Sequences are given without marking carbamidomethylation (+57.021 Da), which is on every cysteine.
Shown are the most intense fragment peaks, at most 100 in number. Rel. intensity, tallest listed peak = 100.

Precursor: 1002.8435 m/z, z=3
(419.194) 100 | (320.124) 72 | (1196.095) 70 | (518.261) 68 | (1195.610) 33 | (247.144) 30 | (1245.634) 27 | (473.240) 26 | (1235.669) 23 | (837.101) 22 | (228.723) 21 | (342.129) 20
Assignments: 1235.669 (y11), 1195.610 (y21++), 320.124 (b3), 419.194 (b4), 518.261 (b5), 247.144 (internal FV), 342.129 (internal PED)
Top candidate: GDFVVVPEDLLEQACVANYKEGLEALK (low, 60%)

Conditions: Derived from Caenorhabditis elegans. The sample: material: whole animals, neuronal proteins labelled by TurboID; genotype: pkc-1(nj3) loss of function; pan-neuronal TurboID; time: young adult; extract: streptavidin-enriched proteins, total peptides. Peptides were generated by digestion with trypsin. The instrument was Q Exactive HF, and the fragmentation method was HCD.